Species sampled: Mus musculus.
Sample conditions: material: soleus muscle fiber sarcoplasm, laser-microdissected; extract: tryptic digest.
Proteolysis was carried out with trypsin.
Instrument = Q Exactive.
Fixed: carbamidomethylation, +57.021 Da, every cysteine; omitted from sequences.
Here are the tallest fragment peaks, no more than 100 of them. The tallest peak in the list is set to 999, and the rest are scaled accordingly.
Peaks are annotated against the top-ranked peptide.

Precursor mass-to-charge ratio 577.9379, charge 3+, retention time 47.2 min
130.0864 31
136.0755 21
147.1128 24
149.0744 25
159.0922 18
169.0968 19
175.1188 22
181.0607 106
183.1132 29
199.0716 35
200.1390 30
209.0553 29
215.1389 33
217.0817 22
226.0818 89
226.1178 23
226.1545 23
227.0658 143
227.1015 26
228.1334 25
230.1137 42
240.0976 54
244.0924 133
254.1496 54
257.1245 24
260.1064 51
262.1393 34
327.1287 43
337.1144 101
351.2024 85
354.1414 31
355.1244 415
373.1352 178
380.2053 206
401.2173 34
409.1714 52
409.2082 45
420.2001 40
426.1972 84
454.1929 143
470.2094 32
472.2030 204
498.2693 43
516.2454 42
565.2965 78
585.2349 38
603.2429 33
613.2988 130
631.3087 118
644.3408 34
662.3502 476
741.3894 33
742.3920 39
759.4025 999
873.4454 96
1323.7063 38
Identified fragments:
y1-NH3+	130.0864
y1+	147.1128
int(QV-CO)	200.1390
a2+	217.0817
int(PK(+27.99)-CO)	226.1545
b2-H2O+	227.0658
int(QV)	228.1334
int(DQ)	244.0924
int(PK(+27.99))	254.1496
int(QQ)	257.1245
int(MQ)	260.1064
y2+	262.1393
int(PPK(+27.99))	351.2024
b3-H2O+	355.1244
b3+	373.1352
y6++	380.2053
int(PK(+27.99)F)	401.2173
y3+	409.2082
b4-H2O+	454.1929
b4+	472.2030
int(PPK(+27.99)F)	498.2693
int(PK(+27.99)FD)	516.2454
y4+	565.2965
b5-H2O+	585.2349
b5+	603.2429
int(PPK(+27.99)FD)	613.2988
y5-H2O+	644.3408
y5+	662.3502
y6-H2O+	741.3894
y6+	759.4025
y7+	873.4454
Interpretation: EDQVMQQNPPK(+27.99)FDK
Probability correct: 90%
Modifications: formylation on K11
Chemical formula: C74H114N20O26S
Explained intensity: 77%
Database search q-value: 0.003
Order not fixed by the main ion series: E1-Q3